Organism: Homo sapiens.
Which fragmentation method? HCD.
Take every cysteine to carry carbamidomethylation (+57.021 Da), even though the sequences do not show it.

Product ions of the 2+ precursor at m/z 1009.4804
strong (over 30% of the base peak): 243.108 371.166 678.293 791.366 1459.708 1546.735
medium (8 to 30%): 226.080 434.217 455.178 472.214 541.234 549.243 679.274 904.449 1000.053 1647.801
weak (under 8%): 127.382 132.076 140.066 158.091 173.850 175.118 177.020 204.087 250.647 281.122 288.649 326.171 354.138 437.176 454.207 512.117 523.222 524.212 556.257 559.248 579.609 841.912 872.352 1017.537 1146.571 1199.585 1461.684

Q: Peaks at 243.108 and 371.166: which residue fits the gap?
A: The interval measures 128.058 and matches glutamine (Q), residue mass 128.059.

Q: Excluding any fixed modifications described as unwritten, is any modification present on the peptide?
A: The answer is no.

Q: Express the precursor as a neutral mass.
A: The value is 2016.946 Da, the product of (m/z − 1.00728) and 2.

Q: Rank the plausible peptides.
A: {"NQQTSPSEELLLEDQMR": "almost certain, 99%"}

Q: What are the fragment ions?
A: y_1 (175.118), y_3 (434.217), y_4 (549.243), y_5 (678.293), y_6 (791.366), y_7 (904.449), y_8 (1017.537), y_9 (1146.571), y_12 (1459.708), y_13 (1546.735), y_14 (1647.801), b_2 (243.108), b_3 (371.166), b_4 (472.214), b_5 (559.248), y_1-NH3 (158.091), b_2-NH3 (226.080), b_3-NH3 (354.138), b_4-H2O (454.207), b_5-H2O (541.234), int(PSEEL) (556.257)

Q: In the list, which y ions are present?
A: y1, y3, y4, y5, y6, y7, y8, y9, y12, y13 and y14.

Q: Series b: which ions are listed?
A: b2, b3, b4 and b5.